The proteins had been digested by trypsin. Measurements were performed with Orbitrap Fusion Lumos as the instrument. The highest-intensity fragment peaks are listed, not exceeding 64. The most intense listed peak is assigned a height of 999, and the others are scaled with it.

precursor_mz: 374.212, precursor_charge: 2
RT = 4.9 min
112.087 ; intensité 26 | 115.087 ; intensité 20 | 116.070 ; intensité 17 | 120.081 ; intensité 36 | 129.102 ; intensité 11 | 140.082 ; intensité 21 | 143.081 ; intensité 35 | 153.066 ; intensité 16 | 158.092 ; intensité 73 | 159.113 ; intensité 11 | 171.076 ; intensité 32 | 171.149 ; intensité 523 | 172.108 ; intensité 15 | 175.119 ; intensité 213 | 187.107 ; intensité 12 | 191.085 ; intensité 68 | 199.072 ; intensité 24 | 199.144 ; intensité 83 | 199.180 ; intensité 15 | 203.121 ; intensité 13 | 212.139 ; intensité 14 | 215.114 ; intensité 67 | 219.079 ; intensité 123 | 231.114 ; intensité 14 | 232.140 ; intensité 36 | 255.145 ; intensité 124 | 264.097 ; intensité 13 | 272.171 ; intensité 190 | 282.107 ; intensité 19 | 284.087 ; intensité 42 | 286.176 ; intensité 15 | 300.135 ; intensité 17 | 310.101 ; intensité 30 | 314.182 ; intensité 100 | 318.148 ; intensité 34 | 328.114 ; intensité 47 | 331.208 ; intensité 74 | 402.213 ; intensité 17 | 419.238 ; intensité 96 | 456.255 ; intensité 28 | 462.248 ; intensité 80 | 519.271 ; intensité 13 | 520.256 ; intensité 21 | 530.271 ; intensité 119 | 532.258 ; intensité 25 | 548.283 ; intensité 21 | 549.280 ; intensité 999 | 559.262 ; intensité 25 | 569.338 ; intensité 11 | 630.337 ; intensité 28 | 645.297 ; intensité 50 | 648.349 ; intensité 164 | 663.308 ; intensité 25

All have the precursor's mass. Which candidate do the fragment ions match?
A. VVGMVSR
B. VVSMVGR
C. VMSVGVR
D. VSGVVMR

B fits best. Match counts for b and y ions: 4 for A, 8 for B, 5 for C and 3 for D.

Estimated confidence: firm
Fragment ions: 112.087 is imm. R-NH3 | 158.092 is y(1)-NH3 | 159.113 is int VS-CO | 171.149 is a(2) | 175.119 is y(1) | 187.107 is int VS | 191.085 is int SM-CO | 199.144 is b(2) | 203.121 is int MV-CO | 215.114 is y(2)-NH3 | 219.079 is int SM | 231.114 is int MV | 232.140 is y(2) | 286.176 is b(3) | 300.135 is int VSM-H2O | 314.182 is y(3)-NH3 | 318.148 is int VSM | 331.208 is y(3) | 462.248 is y(4) | 532.258 is y(5)-NH3 | 549.280 is y(5) | 630.337 is y(6)-H2O | 648.349 is y(6)